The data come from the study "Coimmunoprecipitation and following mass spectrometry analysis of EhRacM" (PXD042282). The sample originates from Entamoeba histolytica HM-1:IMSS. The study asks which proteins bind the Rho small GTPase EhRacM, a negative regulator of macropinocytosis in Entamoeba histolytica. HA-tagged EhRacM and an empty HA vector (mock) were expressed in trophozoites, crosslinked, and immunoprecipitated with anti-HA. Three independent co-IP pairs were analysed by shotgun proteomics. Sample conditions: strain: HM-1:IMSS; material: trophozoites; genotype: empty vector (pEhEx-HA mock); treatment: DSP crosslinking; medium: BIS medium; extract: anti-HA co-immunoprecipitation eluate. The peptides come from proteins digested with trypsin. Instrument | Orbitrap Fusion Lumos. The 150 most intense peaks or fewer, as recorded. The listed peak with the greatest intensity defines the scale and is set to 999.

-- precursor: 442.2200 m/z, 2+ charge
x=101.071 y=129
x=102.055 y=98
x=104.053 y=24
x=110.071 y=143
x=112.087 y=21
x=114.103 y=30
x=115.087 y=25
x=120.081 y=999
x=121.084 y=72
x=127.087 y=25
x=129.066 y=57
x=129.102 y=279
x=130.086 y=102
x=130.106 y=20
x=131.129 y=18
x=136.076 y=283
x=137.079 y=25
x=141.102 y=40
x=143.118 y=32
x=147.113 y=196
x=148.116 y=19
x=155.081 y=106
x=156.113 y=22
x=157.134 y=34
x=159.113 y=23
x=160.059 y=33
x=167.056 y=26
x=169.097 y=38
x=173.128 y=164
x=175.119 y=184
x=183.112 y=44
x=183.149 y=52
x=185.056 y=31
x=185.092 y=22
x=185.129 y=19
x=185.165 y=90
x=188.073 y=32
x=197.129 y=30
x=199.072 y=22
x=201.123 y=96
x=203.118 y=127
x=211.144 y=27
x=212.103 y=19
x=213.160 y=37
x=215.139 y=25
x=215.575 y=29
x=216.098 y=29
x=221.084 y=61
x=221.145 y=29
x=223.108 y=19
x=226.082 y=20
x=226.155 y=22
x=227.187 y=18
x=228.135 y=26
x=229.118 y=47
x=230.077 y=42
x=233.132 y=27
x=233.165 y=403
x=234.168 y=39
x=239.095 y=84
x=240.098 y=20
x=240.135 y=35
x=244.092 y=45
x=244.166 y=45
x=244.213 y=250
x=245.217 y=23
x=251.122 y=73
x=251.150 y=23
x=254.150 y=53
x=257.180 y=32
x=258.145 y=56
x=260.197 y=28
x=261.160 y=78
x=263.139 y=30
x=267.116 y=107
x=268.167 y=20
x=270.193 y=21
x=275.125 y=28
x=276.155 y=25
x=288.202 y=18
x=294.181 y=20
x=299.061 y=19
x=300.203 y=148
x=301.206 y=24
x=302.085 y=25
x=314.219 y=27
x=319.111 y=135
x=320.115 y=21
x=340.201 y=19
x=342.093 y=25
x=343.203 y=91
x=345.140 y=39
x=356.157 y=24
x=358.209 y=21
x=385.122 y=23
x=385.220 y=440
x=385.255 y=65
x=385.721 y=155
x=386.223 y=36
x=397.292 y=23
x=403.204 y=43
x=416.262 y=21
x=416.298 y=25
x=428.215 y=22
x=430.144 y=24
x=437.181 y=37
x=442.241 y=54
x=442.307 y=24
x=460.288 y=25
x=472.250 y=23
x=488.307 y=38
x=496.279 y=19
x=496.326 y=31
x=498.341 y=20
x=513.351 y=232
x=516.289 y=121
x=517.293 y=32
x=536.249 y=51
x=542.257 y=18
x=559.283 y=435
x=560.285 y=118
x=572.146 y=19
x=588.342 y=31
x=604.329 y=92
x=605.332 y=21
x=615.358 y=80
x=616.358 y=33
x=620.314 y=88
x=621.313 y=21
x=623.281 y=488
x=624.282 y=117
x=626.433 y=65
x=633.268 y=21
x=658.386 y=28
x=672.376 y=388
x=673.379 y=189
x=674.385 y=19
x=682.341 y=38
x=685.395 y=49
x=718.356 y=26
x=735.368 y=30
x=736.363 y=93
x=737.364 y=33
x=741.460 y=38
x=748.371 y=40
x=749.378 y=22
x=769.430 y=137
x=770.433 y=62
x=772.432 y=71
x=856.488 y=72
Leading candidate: FLSVM(+15.99)DR
Chance of being right: 99%
Also possible: none found
Mods: oxidation on M5; Molecular formula: C38H62N10O12S; Matched intensity: 29%; Bond coverage: 5 of 6; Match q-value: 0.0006; From protein: Rho guanine nucleotide exchange factor, putative (EHI_038870, C4LZQ9); Location: 141-147; Measured neutral mass: 882.425 Da
Identified fragments: y1 175.12, y3 437.18, y4 536.25, y5 623.28, y6 736.36, b2 261.16, y4-CH4SO 472.25, y5-CH4SO 559.28, y6-H2O 718.36, a2 233.17, M immonium 104.05, R-NH3 immonium 112.09, F immonium 120.08, F immonium iso1 121.08, a2 iso1 234.17, y5-CH4SO iso1 560.29, y5 iso1 624.28, y6 iso1 737.36